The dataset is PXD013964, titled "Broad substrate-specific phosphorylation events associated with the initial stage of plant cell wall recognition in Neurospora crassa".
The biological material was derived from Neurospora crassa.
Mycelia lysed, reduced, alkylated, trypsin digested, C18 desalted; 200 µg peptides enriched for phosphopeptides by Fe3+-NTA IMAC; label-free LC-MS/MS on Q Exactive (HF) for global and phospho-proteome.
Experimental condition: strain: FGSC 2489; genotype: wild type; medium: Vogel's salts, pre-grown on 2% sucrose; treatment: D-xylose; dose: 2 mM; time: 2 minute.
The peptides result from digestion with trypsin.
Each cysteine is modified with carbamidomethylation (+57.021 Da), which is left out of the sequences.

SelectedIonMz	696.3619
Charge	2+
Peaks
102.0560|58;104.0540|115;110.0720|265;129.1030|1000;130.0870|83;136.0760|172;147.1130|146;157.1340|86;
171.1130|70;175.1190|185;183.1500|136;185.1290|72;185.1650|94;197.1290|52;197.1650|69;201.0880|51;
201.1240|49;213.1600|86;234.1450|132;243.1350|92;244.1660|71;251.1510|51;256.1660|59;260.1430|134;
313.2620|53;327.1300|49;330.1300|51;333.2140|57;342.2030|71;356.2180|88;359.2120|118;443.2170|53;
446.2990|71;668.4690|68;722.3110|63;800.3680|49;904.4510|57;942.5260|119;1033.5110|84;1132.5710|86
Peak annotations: 147.1130: y1+ +K, 234.1450: y2+ +S, 333.2140: y3+ +V, 446.2990: y4+ +L, 1033.5110: y9+, 1132.5710: y10+ +V, 260.1430: b2+ +MK, 359.2120: b3+ +V, 129.1030: y1-H2O+, 130.0870: y1-NH3+, 330.1300: EEA internal, 342.2030: ELV internal, 443.2170: AEEL internal, 102.0560: E immonium, 104.0540: M immonium
Candidate: MKVEEAEELVSK
Confidence: high
Could also be: -
PTMs: none | Formula: C59H102N14O22S | Precursor mass error: +5.6 ppm | Share of listed intensity explained: 51% | Cleavages seen: 6 of 11